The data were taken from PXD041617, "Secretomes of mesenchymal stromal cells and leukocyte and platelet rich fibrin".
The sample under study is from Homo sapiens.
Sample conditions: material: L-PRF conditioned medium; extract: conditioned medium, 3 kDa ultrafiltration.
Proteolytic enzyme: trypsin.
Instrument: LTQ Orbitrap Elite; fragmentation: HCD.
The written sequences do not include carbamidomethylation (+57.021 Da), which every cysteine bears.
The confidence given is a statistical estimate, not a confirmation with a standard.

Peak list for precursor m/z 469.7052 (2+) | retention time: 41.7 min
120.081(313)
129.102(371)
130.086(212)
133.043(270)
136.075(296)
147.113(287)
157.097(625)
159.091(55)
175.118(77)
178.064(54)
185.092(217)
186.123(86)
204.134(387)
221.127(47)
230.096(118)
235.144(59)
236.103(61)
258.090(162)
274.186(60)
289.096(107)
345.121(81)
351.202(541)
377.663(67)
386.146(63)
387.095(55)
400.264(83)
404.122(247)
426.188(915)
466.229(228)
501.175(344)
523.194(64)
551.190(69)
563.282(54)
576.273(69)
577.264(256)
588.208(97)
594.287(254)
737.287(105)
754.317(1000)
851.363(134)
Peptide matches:
* SPCQDFGK (99%)
Mods: only the fixed ones
Molecular formula: C39H59N11O14S
Precursor error: -0.6 ppm
Bond coverage: 7 of 7
Protein: Pleckstrin (PLEK, P08567)
Organism: Homo sapiens
Neutral mass: 937.396 Da
Termini: one end was not made by the enzyme
Annotation:
120.081	imm F
129.102	y1-H2O
130.086	y1-NH3
133.043	imm C(cam)
147.113	y1
157.097	a2
185.092	b2
186.123	y2-H2O
204.134	y2
230.096	int(PC-CO)
258.090	int(PC)
289.096	int(CQ)
345.121	b3
351.202	y3
377.663	y6++
386.146	int(PCQ)
404.122	int(CQD)
426.188	y7++
466.229	y4
501.175	int(PCQD)
551.190	int(CQDF)
576.273	y5-H2O
577.264	y5-NH3
588.208	b5
594.287	y5
737.287	y6-NH3
754.317	y6
851.363	y7